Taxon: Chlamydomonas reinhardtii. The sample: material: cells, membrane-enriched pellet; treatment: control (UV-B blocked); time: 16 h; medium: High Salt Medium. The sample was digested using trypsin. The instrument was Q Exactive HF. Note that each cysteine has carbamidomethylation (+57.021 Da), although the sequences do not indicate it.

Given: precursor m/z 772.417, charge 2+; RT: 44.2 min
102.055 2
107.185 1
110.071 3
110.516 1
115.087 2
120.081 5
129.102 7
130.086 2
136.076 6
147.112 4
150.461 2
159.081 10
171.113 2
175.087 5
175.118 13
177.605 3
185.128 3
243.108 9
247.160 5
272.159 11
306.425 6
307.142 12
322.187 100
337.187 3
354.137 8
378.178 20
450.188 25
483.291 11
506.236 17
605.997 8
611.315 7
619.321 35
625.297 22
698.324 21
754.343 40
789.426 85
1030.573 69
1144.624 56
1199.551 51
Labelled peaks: 129.10 is y1-H2O, 130.09 is y1-NH3, 147.11 is y1, 171.11 is int AV, 185.13 is int AL, 243.11 is int QN, 272.16 is b3, 307.14 is y2, 378.18 is y3, 506.24 is y4, 619.32 is y5, 625.30 is b6-NH3, 789.43 is y7, 1030.57 is y9
Plausible peptides:
1) SALQNQLAVLQACK: 0.99
Modified residues: only the fixed ones; Elemental formula: C65H114N20O21S; Explained intensity: 43%; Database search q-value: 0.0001; Taxon: Chlamydomonas reinhardtii; Observed mass: 1542.819 Da; Residues whose order the peaks leave open: S1-L3, Q4-N5, Q6-L7, A8-V9